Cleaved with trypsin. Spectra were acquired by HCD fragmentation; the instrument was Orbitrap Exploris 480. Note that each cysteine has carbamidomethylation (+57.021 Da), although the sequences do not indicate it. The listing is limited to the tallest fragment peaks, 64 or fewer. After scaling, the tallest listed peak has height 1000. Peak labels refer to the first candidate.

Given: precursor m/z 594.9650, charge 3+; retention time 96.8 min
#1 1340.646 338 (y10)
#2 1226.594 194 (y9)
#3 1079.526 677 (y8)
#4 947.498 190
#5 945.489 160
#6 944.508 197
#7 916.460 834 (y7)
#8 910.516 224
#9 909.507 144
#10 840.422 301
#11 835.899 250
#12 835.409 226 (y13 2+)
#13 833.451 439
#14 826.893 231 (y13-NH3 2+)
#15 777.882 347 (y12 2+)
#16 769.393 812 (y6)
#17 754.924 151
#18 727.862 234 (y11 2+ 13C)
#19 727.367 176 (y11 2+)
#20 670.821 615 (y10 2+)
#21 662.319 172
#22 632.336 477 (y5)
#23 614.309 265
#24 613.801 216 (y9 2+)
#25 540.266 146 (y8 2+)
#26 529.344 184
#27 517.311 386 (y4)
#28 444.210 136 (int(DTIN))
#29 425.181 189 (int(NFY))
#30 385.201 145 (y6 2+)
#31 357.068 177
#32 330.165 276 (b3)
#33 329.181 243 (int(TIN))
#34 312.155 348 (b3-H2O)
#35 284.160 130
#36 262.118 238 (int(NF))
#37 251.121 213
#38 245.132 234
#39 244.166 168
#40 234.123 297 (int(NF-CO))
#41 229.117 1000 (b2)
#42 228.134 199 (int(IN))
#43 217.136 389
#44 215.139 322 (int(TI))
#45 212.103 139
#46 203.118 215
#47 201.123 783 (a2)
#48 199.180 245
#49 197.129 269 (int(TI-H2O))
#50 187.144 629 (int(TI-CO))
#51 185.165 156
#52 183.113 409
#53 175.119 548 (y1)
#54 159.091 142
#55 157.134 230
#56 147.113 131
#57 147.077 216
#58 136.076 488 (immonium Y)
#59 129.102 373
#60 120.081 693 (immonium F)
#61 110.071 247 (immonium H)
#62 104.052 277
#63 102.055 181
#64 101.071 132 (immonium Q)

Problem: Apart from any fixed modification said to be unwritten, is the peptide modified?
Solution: The answer is no.

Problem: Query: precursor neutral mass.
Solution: Mass (neutral) 1781.873 Da, computed as (m/z − 1.00728) × 3.

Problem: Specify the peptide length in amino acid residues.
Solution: It has 14 residues.

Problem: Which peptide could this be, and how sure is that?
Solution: LDTINFYFHDTQLR (99%)